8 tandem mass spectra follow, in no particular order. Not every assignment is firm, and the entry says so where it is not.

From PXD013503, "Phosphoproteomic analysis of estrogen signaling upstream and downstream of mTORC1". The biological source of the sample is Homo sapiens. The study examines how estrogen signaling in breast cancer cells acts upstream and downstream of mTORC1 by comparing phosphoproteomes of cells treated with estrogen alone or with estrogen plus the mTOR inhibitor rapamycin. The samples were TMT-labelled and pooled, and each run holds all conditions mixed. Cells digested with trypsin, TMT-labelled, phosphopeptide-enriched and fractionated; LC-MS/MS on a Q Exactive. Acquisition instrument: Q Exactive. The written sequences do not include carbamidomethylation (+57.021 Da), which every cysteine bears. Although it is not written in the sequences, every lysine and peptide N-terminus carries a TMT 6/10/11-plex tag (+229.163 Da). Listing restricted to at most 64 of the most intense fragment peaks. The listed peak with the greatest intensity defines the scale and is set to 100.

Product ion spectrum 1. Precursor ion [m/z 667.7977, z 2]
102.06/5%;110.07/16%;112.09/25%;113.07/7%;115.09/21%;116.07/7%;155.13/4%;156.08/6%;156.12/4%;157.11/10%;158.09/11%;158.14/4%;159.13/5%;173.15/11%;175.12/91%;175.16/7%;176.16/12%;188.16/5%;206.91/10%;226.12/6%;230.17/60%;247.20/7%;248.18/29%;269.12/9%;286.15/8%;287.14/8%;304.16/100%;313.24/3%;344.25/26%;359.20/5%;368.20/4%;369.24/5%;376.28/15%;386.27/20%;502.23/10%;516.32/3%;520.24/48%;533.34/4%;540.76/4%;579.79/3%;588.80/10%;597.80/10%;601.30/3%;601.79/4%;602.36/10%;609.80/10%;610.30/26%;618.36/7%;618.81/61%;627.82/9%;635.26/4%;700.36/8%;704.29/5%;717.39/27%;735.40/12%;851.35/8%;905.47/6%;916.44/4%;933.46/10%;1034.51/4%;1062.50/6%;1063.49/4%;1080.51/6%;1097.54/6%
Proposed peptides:
#1 RFS[+79.9663]DSEER | 0.99
Modified residues: phosphorylation on S3
Theoretical neutral mass: 1333.5866 Da
Protein: NEDD4-binding protein 1 (N4BP1, O75113)
Precursor neutral mass: 1333.581 Da
Order not fixed by the main ion series: S5-E6
Ions assigned: 102.06 imm E, 112.09 imm R-NH3, 157.11 y1-H2O, 158.09 y1-NH3, 175.12 y1, 230.17 intact tag, 286.15 y2-H2O, 287.14 y2-NH3, 304.16 y2, 359.20 b4-H3PO4 2+, 386.27 b1, 502.23 y4-H2O, 516.32 b2-NH3, 520.24 y4, 533.34 b2, 602.36 b3-H3PO4, 618.81 precursor-H3PO4 2+, 635.26 y5, 704.29 y6-H3PO4, 717.39 b4-H3PO4, 851.35 y7-H3PO4, 933.46 b6-H3PO4, 1062.50 b7-H3PO4, 1063.49 b7-H3PO4 M+1

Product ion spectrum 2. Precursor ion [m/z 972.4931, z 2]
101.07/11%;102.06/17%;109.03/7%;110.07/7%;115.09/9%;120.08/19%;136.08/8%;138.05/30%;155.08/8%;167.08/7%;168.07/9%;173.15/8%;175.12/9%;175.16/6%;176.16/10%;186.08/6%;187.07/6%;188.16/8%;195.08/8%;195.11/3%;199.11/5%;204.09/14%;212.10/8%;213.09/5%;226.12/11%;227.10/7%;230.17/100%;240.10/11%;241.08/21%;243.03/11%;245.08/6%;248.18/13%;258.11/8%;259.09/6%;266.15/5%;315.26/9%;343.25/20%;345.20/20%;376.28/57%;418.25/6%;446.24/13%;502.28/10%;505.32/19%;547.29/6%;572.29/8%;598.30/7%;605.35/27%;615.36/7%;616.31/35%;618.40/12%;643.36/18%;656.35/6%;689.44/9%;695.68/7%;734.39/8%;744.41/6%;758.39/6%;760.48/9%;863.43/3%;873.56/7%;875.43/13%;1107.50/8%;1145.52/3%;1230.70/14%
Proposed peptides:
#1 DTTS[+79.9663]PMELAALEK | 0.98
Modified residues: phosphorylation on S4
Theoretical neutral mass: 1942.9728 Da
Protein: Phosphofurin acidic cluster sorting protein 1 (PACS1, Q6VY07)
Precursor neutral mass: 1942.972 Da
Order not fixed by the main ion series: P5-E7
Ions assigned: 102.06 imm E, 230.17 intact tag, 345.20 b1, 376.28 y1, 418.25 a2, 446.24 b2, 505.32 y2, 547.29 b3, 616.31 b4-H3PO4, 618.40 y3, 689.44 y4, 760.48 y5, 873.56 y6, 1230.70 y9

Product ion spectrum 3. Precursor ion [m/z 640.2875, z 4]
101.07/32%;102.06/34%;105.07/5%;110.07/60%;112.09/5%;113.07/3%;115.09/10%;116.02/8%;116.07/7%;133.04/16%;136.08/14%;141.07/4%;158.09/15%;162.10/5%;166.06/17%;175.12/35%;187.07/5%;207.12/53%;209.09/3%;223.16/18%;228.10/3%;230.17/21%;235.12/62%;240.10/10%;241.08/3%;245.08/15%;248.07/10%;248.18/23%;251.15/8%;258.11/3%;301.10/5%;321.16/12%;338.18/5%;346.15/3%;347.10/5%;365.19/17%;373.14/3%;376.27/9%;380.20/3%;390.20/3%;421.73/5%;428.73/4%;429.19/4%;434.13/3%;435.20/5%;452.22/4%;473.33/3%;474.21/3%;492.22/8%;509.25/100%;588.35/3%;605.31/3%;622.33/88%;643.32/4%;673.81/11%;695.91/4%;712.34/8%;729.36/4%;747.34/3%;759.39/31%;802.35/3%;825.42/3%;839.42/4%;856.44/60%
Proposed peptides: unknown
Precursor neutral mass: 2557.121 Da

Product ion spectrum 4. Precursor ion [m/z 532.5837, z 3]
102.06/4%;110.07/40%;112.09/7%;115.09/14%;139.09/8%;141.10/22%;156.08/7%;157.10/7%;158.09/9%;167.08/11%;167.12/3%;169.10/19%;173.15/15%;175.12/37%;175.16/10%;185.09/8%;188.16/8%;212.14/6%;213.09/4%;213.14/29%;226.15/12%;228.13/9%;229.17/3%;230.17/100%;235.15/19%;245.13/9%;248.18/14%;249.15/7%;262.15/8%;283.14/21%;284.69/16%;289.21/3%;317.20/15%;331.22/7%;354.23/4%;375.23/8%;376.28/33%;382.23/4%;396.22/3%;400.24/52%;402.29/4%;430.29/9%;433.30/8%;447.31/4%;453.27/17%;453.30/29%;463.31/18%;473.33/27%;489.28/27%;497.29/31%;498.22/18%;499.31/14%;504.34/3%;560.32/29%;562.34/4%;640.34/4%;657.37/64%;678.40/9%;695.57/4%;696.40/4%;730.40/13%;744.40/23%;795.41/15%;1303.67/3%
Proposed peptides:
#1 TS[+79.9663]PPCSPANLSR | 0.99
Modified residues: phosphorylation on S2
Theoretical neutral mass: 1594.7377 Da
Protein: Choline-phosphate cytidylyltransferase A (PCYT1A, P49585)
Precursor neutral mass: 1594.729 Da
Order not fixed by the main ion series: P3-C5
Ions assigned: 112.09 imm R-NH3, 158.09 y1-NH3, 175.12 y1, 230.17 intact tag, 245.13 y2-NH3, 262.15 y2, 283.14 int. PAN, 331.22 b1, 375.23 y3, 396.22 int. PANL, 400.24 b2-H3PO4, 489.28 y4, 497.29 b3-H3PO4, 498.22 b2, 560.32 y5, 640.34 y6-NH3, 657.37 y6, 744.40 y7

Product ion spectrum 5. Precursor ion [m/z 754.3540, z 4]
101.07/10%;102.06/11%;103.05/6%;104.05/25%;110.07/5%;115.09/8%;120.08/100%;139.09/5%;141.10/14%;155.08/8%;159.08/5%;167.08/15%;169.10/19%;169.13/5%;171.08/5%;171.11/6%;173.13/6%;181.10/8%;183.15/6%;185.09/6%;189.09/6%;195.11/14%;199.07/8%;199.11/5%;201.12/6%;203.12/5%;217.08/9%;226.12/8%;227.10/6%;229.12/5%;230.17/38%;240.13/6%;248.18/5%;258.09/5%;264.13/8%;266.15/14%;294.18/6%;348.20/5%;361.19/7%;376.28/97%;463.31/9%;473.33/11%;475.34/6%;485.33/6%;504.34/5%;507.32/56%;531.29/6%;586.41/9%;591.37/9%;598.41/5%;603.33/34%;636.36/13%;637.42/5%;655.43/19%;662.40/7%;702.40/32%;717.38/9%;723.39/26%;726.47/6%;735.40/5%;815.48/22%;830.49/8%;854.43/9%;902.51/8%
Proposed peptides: unidentified
Precursor neutral mass: 3013.387 Da

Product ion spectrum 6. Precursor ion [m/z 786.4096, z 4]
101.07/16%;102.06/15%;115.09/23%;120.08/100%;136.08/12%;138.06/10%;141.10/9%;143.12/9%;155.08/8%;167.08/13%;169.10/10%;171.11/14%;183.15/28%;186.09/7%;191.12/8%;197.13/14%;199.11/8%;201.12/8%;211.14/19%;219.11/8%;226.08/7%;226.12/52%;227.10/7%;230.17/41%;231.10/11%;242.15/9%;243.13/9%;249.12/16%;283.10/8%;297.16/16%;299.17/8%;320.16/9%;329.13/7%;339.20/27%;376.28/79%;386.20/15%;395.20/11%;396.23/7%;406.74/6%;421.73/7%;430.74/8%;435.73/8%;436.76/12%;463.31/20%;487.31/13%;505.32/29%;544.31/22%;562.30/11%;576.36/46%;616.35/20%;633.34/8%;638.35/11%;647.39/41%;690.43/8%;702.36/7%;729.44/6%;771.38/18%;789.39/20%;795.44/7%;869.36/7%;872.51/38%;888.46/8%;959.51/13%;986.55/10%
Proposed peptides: unknown
Precursor neutral mass: 3141.609 Da

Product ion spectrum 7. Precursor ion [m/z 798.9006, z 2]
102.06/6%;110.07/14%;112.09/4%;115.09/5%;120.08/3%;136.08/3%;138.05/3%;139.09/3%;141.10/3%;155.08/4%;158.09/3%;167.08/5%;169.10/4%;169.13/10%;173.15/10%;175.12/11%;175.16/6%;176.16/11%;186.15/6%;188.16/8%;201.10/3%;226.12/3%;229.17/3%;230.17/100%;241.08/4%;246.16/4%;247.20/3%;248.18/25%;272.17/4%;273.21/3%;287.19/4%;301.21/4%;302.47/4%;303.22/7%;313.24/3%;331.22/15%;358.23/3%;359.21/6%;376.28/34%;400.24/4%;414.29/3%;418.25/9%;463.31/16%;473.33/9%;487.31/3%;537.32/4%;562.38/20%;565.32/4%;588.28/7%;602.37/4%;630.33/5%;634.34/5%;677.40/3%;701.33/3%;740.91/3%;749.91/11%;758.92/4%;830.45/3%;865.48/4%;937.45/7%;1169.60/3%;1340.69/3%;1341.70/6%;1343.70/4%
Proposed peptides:
#1 TSFS[+79.9663]TSDVSK | 0.95
Modified residues: phosphorylation on S4
Theoretical neutral mass: 1595.7850 Da
Protein: Unconventional myosin-IXb (MYO9B, Q13459)
Precursor neutral mass: 1595.787 Da
Order not fixed by the main ion series: T5-S6
Ions assigned: 120.08 imm F, 230.17 intact tag, 303.22 a1, 331.22 b1, 376.28 y1, 400.24 b2-H2O, 418.25 b2, 463.31 y2, 537.32 a3, 562.38 y3, 565.32 b3, 634.34 b4-H3PO4, 677.40 y4, 749.91 precursor-H3PO4 2+, 865.48 y6, 937.45 b7-H3PO4

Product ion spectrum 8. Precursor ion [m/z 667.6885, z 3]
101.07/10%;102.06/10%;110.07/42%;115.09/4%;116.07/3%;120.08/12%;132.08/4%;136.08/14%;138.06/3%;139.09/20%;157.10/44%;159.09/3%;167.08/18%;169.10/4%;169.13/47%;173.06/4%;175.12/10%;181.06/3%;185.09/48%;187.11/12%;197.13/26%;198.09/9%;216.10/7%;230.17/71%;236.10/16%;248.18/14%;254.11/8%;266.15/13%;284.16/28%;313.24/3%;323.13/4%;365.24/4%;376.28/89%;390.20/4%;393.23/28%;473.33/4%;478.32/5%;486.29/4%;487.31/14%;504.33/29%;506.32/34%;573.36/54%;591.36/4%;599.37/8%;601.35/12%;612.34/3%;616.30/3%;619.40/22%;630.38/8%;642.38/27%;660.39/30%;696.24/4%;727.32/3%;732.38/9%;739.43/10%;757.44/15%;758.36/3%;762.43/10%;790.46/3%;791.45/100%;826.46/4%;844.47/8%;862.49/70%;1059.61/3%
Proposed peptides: no peptide assigned
Precursor neutral mass: 2000.044 Da